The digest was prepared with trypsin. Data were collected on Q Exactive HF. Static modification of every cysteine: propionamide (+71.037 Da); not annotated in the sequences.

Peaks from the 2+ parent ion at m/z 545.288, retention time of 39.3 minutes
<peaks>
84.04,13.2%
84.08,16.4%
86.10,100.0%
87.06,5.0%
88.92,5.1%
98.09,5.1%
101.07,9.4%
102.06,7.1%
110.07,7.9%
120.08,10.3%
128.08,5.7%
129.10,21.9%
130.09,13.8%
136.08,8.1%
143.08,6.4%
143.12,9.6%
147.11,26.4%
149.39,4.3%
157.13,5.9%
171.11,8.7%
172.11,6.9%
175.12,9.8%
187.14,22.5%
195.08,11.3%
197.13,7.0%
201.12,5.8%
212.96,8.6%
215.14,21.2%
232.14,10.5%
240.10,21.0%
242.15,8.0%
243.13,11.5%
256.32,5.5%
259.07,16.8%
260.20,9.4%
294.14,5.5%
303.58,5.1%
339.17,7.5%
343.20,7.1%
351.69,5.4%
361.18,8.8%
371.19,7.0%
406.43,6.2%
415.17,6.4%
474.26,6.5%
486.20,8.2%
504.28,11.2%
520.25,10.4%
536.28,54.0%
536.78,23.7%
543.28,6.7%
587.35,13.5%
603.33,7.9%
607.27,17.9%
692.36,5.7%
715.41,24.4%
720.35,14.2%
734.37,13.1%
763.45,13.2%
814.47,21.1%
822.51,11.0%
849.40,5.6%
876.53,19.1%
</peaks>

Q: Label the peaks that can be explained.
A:
84.04 → Imm-E-H2O
86.10 → Imm-L/I
101.07 → a1
102.06 → Imm-E
175.12 → y1
232.14 → y2
242.15 → int GAL
259.07 → b2-NH3
361.18 → y3
415.17 → b4-NH3
474.26 → y4
486.20 → b5-NH3
536.28 → precursor-H2O^2
536.78 → precursor-NH3^2
587.35 → y5
715.41 → y7
814.47 → y8

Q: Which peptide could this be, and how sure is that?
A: QM(ox)VGALLEGR (high)